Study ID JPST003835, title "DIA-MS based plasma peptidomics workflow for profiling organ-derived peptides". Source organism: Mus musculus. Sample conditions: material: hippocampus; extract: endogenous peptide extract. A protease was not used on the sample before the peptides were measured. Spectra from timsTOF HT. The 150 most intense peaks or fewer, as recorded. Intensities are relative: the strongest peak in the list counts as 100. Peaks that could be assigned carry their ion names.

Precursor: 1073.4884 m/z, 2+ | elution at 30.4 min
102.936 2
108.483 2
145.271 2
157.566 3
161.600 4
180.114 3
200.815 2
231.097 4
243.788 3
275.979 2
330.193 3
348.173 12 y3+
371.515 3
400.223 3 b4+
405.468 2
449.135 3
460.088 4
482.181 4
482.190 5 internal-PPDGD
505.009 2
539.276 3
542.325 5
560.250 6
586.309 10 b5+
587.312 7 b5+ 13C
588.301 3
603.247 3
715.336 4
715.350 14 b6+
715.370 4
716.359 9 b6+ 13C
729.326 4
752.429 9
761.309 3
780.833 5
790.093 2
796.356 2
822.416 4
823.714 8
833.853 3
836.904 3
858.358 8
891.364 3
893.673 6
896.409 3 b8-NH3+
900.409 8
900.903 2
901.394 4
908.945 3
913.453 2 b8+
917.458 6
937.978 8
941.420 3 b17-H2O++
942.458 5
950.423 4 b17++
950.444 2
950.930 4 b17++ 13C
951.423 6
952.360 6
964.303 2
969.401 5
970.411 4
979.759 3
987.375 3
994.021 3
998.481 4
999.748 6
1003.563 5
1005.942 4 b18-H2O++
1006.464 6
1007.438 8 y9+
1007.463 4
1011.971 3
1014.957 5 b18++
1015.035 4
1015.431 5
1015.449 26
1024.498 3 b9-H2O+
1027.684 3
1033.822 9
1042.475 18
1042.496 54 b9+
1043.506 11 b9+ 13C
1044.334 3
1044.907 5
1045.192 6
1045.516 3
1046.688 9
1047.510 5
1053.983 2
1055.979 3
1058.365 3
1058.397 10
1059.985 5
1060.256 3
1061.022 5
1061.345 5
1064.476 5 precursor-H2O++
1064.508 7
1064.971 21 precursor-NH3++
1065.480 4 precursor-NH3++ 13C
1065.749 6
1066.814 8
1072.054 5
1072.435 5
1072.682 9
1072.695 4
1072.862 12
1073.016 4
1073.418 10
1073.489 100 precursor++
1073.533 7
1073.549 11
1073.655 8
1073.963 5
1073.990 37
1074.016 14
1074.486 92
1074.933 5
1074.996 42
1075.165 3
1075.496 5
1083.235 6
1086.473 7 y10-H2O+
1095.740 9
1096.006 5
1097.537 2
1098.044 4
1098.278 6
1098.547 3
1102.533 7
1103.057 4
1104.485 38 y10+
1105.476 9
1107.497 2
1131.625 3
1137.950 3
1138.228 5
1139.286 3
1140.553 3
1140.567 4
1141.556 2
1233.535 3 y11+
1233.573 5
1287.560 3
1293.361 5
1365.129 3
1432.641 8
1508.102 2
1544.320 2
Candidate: RTAAWEPTEPPDGDFQTEV, probability 99%
Chemical formula: C94H136N24O34
Precursor error: -1.3 ppm
Explained intensity: 31%
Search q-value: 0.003
Order not fixed by the main ion series: R1-A4, P7-T8, P11-Q16